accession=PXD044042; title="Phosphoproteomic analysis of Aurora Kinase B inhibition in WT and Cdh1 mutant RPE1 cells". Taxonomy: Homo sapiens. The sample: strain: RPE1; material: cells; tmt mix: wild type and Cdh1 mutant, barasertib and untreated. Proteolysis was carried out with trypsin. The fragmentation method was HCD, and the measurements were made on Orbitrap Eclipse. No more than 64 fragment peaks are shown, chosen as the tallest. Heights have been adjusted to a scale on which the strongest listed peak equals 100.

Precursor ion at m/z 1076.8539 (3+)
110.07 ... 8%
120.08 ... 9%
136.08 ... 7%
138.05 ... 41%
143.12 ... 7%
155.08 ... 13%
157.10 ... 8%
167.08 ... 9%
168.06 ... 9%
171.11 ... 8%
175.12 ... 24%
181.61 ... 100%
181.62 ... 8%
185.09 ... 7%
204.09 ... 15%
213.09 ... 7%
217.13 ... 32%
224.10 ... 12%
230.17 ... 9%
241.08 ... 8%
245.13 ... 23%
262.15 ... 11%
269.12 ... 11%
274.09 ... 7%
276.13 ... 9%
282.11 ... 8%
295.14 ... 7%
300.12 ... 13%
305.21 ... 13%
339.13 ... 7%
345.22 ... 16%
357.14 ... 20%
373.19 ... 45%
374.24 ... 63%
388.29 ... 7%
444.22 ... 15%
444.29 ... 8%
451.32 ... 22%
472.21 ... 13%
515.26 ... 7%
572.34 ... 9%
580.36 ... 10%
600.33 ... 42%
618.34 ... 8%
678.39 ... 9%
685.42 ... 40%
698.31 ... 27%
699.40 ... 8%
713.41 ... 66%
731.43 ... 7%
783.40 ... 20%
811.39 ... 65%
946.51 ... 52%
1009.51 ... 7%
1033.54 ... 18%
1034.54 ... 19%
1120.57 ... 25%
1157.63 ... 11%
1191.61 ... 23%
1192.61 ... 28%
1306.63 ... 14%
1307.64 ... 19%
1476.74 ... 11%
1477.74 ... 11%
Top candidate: (tmtpro)-S(ph)PEIPFQAAAGPSDGLDASSPGNSFVGLR
Estimated probability: 0.90
Modifications: a TMTpro tag on the N-terminus and phosphorylation on S1 | Formula: C132[13C]7H216N35[15N]2O49P | Precursor mass error: -1.9 ppm | Matched intensity: 54% | Protein match: TP53-binding protein 1 (TP53BP1, Q12888) | Position in protein: 1462-1490 | Protein's organism: Homo sapiens | Precursor neutral mass: 3227.540 Da | Peptide ends: one end was not made by the enzyme | Order not fixed by the main ion series: P2-E3, P5-D14, G15-L16, P21-N23, S24-F25, G27-L28
Explained peaks: 120.08: immonium F; 175.12: y_1; 269.12: PGN internal; 282.11: PSD-H2O internal; 300.12: PSD internal; 305.21: tag ion; 345.22: y_3; 357.14: GPSD internal; 373.19: PFQ internal; 444.22: PFQA internal; 444.29: y_4; 472.21: b_1; 515.26: PFQAA internal; 600.33: b_3-H3PO4; 678.39: y_6; 698.31: b_3; 713.41: b_4-H3PO4; 783.40: a_4; 811.39: b_4; 946.51: y_9; 1033.54: y_10; 1034.54: y_10 isotope; 1120.57: y_11; 1191.61: y_12; 1192.61: y_12 isotope; 1306.63: y_13; 1307.64: b_9-H2O; 1476.74: y_15; 1477.74: y_15 isotope